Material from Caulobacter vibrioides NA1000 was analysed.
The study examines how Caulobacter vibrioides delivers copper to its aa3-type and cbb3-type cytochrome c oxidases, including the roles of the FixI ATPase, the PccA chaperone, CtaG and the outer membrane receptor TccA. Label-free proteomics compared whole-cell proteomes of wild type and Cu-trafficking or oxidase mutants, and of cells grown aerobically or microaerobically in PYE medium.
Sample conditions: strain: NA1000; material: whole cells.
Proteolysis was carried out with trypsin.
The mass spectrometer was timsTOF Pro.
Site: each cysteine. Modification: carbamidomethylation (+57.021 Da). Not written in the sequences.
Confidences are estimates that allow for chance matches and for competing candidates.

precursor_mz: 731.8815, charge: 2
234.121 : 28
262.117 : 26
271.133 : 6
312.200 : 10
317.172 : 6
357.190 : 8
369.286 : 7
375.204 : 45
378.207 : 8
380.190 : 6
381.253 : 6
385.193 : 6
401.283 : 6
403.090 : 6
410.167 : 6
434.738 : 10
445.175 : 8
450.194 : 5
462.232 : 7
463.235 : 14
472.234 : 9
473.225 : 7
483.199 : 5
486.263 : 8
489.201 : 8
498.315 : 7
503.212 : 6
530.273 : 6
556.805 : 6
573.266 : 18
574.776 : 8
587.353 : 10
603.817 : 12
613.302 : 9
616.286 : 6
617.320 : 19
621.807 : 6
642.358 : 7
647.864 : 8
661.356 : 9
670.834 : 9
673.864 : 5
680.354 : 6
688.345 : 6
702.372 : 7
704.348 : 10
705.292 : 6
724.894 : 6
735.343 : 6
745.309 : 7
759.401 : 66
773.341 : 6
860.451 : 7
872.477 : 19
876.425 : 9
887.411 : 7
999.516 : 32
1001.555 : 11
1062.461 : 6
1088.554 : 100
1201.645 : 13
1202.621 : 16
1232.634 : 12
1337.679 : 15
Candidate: NFISELGDRDLLA (confident, 99%)
Chemical formula: C64H103N17O22
Precursor mass error: +1.4 ppm
Bond coverage: 7 of 12
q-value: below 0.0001
Organism: Caulobacter vibrioides
Measured neutral mass: 1461.748 Da
Order not fixed by the main ion series: N1-F2, R9-A13
Interpreted peaks:
234.121 : 28 "a2+"
262.117 : 26 "b2+"
271.133 : 6 "unassigned"
312.200 : 10 "unassigned"
317.172 : 6 "unassigned"
357.190 : 8 "b3-H2O+"
369.286 : 7 "unassigned"
375.204 : 45 "b3+"
378.207 : 8 "unassigned"
380.190 : 6 "unassigned"
381.253 : 6 "unassigned"
385.193 : 6 "unassigned"
401.283 : 6 "unassigned"
403.090 : 6 "unassigned"
410.167 : 6 "unassigned"
434.738 : 10 "unassigned"
445.175 : 8 "unassigned"
450.194 : 5 "unassigned"
462.232 : 7 "b4+"
463.235 : 14 "unassigned"
472.234 : 9 "unassigned"
473.225 : 7 "unassigned"
483.199 : 5 "unassigned"
486.263 : 8 "unassigned"
489.201 : 8 "unassigned"
498.315 : 7 "unassigned"
503.212 : 6 "unassigned"
530.273 : 6 "unassigned"
556.805 : 6 "unassigned"
573.266 : 18 "b5-H2O+"
574.776 : 8 "unassigned"
587.353 : 10 "y5+"
603.817 : 12 "unassigned"
613.302 : 9 "unassigned"
616.286 : 6 "unassigned"
617.320 : 19 "unassigned"
621.807 : 6 "b11-H2O++"
642.358 : 7 "unassigned"
647.864 : 8 "unassigned"
661.356 : 9 "unassigned"
670.834 : 9 "unassigned"
673.864 : 5 "unassigned"
680.354 : 6 "unassigned"
688.345 : 6 "unassigned"
702.372 : 7 "y6+"
704.348 : 10 "b6+"
705.292 : 6 "unassigned"
724.894 : 6 "unassigned"
735.343 : 6 "unassigned"
745.309 : 7 "unassigned"
759.401 : 66 "y7+"
773.341 : 6 "unassigned"
860.451 : 7 "unassigned"
872.477 : 19 "y8+"
876.425 : 9 "b8+"
887.411 : 7 "unassigned"
999.516 : 32 "unassigned"
1001.555 : 11 "unassigned"
1062.461 : 6 "unassigned"
1088.554 : 100 "y10+"
1201.645 : 13 "y11+"
1202.621 : 16 "unassigned"
1232.634 : 12 "unassigned"
1337.679 : 15 "unassigned"